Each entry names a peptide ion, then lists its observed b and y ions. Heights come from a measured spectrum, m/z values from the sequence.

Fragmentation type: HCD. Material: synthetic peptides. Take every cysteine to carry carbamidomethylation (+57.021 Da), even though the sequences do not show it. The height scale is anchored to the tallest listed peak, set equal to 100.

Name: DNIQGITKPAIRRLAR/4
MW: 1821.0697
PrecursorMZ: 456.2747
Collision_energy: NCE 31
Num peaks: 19
175.119 3 y1
230.077 46 b2
258.174 1 y4 2+
318.210 2 y8 3+
343.161 9 b3
359.240 1 y3
360.909 2 y9 3+
394.591 15 y10 3+
432.286 7 y11 3+
451.293 100 y12 3+
476.812 22 y8 2+
493.979 30 y13 3+
531.674 16 y14 3+
540.859 8 y9 2+
569.688 1 y15 3+
591.383 31 y10 2+
647.925 5 y11 2+
676.436 28 y12 2+
740.465 6 y13 2+

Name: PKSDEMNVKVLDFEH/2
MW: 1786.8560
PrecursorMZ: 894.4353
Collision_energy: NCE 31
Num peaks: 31
156.077 100 y1
226.155 24 b2
285.119 17 y2
313.187 5 b3
428.214 8 b4
432.188 22 y3
547.215 15 y4
557.257 8 b5
621.332 5 b11 2+
660.299 19 y5
688.297 10 b6
752.379 3 b13 2+
759.367 14 y6
781.861 23 y13 2+
802.340 10 b7
816.901 12 b14 2+
845.909 24 y14 2+
887.462 22 y7
901.408 19 b8
986.531 8 y8
1029.503 8 b9
1100.573 10 y9
1128.572 8 b10
1231.614 8 y10
1241.656 7 b11
1356.683 13 b12
1360.657 4 y11
1475.683 4 y12
1503.751 4 b13
1562.716 8 y13
1632.794 13 b14

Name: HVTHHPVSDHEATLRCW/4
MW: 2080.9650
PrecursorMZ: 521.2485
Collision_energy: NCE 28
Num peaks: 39
205.097 2 y1
237.135 2 b2
306.654 9 b5 2+
338.182 1 b3
365.128 1 y2
368.184 1 y5 2+
383.185 5 b10 3+
403.703 1 y6 2+
404.714 1 b7 2+
426.199 12 b11 3+
449.878 7 b12 3+
468.224 1 y7 2+
475.241 8 b4
483.560 1 b13 3+
490.898 11 y12 3+
505.744 5 b9 2+
521.255 100 b14 3+
536.584 5 y13 3+
536.753 2 y8 2+
573.289 1 b15 3+
574.273 5 b10 2+
582.271 1 y14 3+
612.300 4 b5
615.953 3 y15 3+
626.632 1 b16 3+
634.313 3 y4
637.783 3 y10 2+
638.794 1 b11 2+
648.976 2 y16 3+
674.313 1 b12 2+
709.353 1 b6
724.837 1 b13 2+
735.361 7 y5
735.843 19 y12 2+
804.373 1 y13 2+
806.398 7 y6
935.440 2 y7
1010.480 1 b9
1072.499 1 y8

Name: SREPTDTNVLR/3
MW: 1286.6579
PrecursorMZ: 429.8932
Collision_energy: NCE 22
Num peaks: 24
175.119 20 y1
194.139 3 y3 2+
235.622 12 b4 2+
244.140 6 b2
251.161 3 y4 2+
286.145 26 b5 2+
288.203 84 y2
301.685 29 y5 2+
343.659 23 b6 2+
359.198 6 y6 2+
373.183 30 b3
387.271 75 y3
394.183 42 b7 2+
451.204 9 b8 2+
470.236 12 b4
500.738 10 b9 2+
501.314 100 y4
557.280 4 b10 2+
571.283 35 b5
602.362 44 y5
686.310 67 b6
717.389 44 y6
787.358 23 b7
901.401 24 b8

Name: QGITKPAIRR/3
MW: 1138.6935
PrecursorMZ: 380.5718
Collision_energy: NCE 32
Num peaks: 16
175.119 31 y1
186.087 4 b2
222.656 1 y3 2+
258.174 2 y4 2+
299.171 1 b3
306.701 100 y5 2+
331.220 2 y2
370.748 37 y6 2+
421.272 82 y7 2+
444.304 3 y3
477.814 19 y8 2+
483.298 5 b9 2+
506.325 23 y9 2+
515.341 5 y4
612.394 36 y5
809.488 1 b8

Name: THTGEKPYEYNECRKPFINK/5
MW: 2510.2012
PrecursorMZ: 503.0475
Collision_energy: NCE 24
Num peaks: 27
147.113 13 y1
239.114 96 b2
261.156 5 y2
261.158 5 y4 2+
309.684 17 y5 2+
340.162 12 b3
354.867 44 y8 3+
374.240 8 y3
376.190 5 b7 2+
397.183 6 b4
435.896 5 y10 3+
490.250 22 y11 3+
522.243 19 b9 2+
526.226 32 b5
531.797 7 y8 2+
533.265 7 y12 3+
587.619 16 y13 3+
596.319 11 y9 2+
603.775 23 b10 2+
618.361 12 y5
619.970 100 y14 3+
631.956 9 b15 3+
653.340 16 y10 2+
654.321 27 b6
724.690 7 y17 3+
734.872 12 y11 2+
799.393 13 y12 2+

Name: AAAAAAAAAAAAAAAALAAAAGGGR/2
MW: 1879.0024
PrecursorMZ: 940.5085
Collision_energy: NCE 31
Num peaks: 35
175.119 8 y1
214.119 9 b3
285.156 30 b4
289.162 3 y3
346.183 13 y4
356.193 47 b5
417.220 13 y5
427.230 79 b6
488.258 20 y6
498.267 98 b7
559.295 31 y7
569.304 100 b8
630.332 33 y8
640.341 93 b9
711.378 87 b10
743.416 24 y9
782.416 63 b11
814.453 48 y10
853.453 46 b12
885.490 57 y11
924.490 26 b13
956.527 68 y12
995.527 13 b14
1027.564 73 y13
1066.564 7 b15
1098.601 82 y14
1137.601 5 b16
1169.639 83 y15
1240.676 65 y16
1250.685 3 b17
1311.713 51 y17
1382.750 36 y18
1453.787 23 y19
1524.824 13 y20
1595.861 4 y21

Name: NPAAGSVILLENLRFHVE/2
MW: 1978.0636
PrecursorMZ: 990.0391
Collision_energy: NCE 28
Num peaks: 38
148.060 9 y1
212.103 65 b2
247.129 4 y2
283.140 54 b3
354.177 50 b4
384.188 35 y3
411.199 27 b5
498.231 35 b6
531.256 19 y4
597.299 36 b7
687.357 28 y5
710.383 50 b8
784.943 6 y13 2+
798.449 5 b15 2+
800.441 11 y6
813.454 15 y14 2+
823.467 36 b9
848.973 32 y15 2+
866.978 100 b16 2+
884.491 38 y16 2+
914.484 44 y7
916.513 85 b17 2+
933.018 65 y17 2+
936.551 18 b10
1043.527 77 y8
1065.594 9 b11
1156.611 79 y9
1179.637 6 b12
1269.695 93 y10
1292.721 6 b13
1382.779 98 y11
1448.822 16 b14
1481.848 30 y12
1568.880 19 y13
1595.890 12 b15
1625.901 57 y14
1696.938 33 y15
1767.975 7 y16

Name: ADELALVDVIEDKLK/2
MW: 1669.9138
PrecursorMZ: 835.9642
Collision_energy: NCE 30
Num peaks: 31
147.113 7 y1
187.071 39 b2
260.197 7 y2
316.114 100 b3
388.292 17 y3
422.761 1 y7 2+
429.198 56 b4
480.274 2 y8 2+
500.235 60 b5
503.319 14 y4
529.808 3 y9 2+
586.350 5 y10 2+
613.319 27 b6
621.869 9 y11 2+
632.361 14 y5
678.411 7 y12 2+
712.388 7 b7
742.932 6 y13 2+
745.445 17 y6
800.446 2 y14 2+
827.415 4 b8
844.514 16 y7
926.483 2 b9
959.541 52 y8
1039.567 1 b10
1058.609 55 y9
1171.693 43 y10
1242.730 36 y11
1355.814 5 y12
1484.857 1 y13
1524.816 1 b14

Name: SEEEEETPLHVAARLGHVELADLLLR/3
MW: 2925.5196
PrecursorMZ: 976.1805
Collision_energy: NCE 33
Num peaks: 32
175.119 61 y1
217.082 92 b2
288.203 6 y2
346.124 41 b3
401.287 5 y3
475.167 22 b4
514.371 100 y4
589.848 6 y10 2+
604.210 15 b5
629.398 7 y5
700.435 7 y6
733.252 4 b6
752.952 4 y13 2+
788.470 11 y14 2+
813.519 16 y7
823.989 44 y15 2+
834.300 3 b7
873.523 39 y16 2+
942.052 37 y17 2+
942.562 85 y8
1041.630 14 y9
1047.121 98 y19 2+
1097.645 26 y20 2+
1162.166 21 y21 2+
1178.689 4 y10
1181.496 6 b10
1207.085 3 b22 2+
1226.687 16 y22 2+
1235.711 12 y11
1291.208 8 y23 2+
1348.795 9 y12
1355.730 4 y24 2+